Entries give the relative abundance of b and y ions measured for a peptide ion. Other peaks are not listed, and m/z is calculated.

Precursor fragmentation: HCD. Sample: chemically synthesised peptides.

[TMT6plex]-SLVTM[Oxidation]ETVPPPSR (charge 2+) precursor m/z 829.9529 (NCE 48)
317.202 [100%] [b1]
430.286 [68%] [b2]
553.309 [61%] [y5]
529.355 [42%] [b3]
175.119 [34%] [y1]
456.257 [27%] [y4]
630.402 [24%] [b4]
359.204 [12%] [y3]
652.378 [10%] [y6]
753.425 [7%] [y7]
262.151 [3%] [y2]
882.468 [3%] [y8]
777.438 [1%] [b5]

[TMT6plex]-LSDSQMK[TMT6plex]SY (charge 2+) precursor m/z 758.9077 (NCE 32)
545.313 [100%] [b3]
972.502 [98%] [y6]
1174.561 [70%] [y8]
624.855 [53%] [b7 2+]
343.254 [40%] [b1]
668.371 [37%] [b8 2+]
760.404 [34%] [b5]
626.371 [28%] [y3]
757.412 [27%] [y4]
891.444 [25%] [b6]
1087.529 [19%] [y7]
430.286 [13%] [b2]
632.345 [11%] [b4]
885.470 [8%] [y5]

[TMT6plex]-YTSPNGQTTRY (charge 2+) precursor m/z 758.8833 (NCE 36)
581.313 [100%] [b3]
1124.533 [100%] [y10]
393.234 [76%] [b1]
936.453 [62%] [y8]
494.281 [51%] [b2]
678.366 [51%] [b4]
1023.485 [47%] [y9]
977.489 [40%] [b7]
668.336 [36%] [y5]
792.409 [31%] [b5]
849.430 [27%] [b6]
1078.537 [16%] [b8]
725.358 [13%] [y6]
1179.584 [13%] [b9]
439.230 [11%] [y3]
540.278 [11%] [y4]
338.182 [9%] [y2]
839.401 [7%] [y7]
182.081 [4%] [y1]

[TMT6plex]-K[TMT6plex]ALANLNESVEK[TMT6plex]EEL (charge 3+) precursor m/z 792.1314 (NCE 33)
478.818 [100%] [b5 2+]
535.360 [47%] [b6 2+]
592.382 [46%] [b7 2+]
656.903 [45%] [b8 2+]
386.278 [29%] [b3 2+]
421.797 [29%] [b4 2+]
700.419 [26%] [b9 2+]
876.488 [20%] [y5]
747.445 [17%] [y4]
1062.588 [17%] [y7]
329.736 [11%] [b2 2+]
975.556 [10%] [y6]
956.629 [9%] [b5]
1191.631 [8%] [y8]
1305.674 [8%] [y9]
749.953 [7%] [b10 2+]
814.475 [6%] [b11 2+]
294.218 [5%] [b1 2+]
587.428 [5%] [b1]
771.549 [5%] [b3]
842.586 [5%] [b4]
658.465 [4%] [b2]
1069.713 [3%] [b6]
132.102 [2%] [y1]
1183.756 [2%] [b7]
1312.799 [1%] [b8]
1418.758 [1%] [y10]